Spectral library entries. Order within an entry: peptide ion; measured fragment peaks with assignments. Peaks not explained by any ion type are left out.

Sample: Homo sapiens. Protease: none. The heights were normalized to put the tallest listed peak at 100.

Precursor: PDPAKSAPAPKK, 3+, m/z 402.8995
84.081:67 <K-NH3 immonium>
88.040:4 <D immonium>
129.102:100 <y1-H2O>
130.086:20 <y1-NH3>
130.107:6 <y1-H2O+i>
147.113:15 <y1>
185.092:31 <a2>
213.087:27 <b2>
255.144:3 <b5²⁺>
270.679:7 <y5²⁺>
275.207:5 <y2>
297.191:10 <int(PAK)>
372.260:29 <y3>
381.176:3 <b4>
443.299:5 <y4>
455.260:5 <int(PAKSA)>
497.809:5 <y10²⁺>
540.350:12 <y5>
698.418:9 <y7>
826.508:4 <y8>
Match probability: 99%

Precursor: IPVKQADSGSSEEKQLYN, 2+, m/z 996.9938
183.149:55 <a2>
211.144:100 <b2>
296.124:31 <y2>
310.213:40 <b3>
325.223:55 <int(PVK)>
405.214:18 <int(QLY)>
438.307:33 <b4>
443.225:20 <int(KQAD)>
548.357:24 <b5-H2O>
566.366:22 <b5>
637.406:22 <b6>
752.436:30 <b7>
783.894:22 <b15-H2O²⁺>
784.389:30 <b15-NH3²⁺>
792.894:32 <b15²⁺>
793.400:35 <b15²⁺+i>
842.404:18 <y15²⁺>
983.518:23 <b10>
1328.643:34 <b13>
Match probability: 99%

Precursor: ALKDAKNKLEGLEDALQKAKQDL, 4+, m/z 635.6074
185.128:34 <b2>
247.128:54 <y2>
300.156:55 <int(LEG)>
315.166:29 <int(KDA)>
328.197:42 <int(QKA)>
357.178:40 <y3-H2O>
375.185:50 <y3>
428.253:52 <b4>
491.807:37 <b9²⁺>
503.281:54 <y4>
574.322:80 <y5>
702.406:100 <y6>
763.413:70 <b14²⁺>
812.464:29 <y7-H2O>
813.448:94 <y7-NH3>
830.474:39 <y7>
869.519:31 <b8>
Match probability: 99%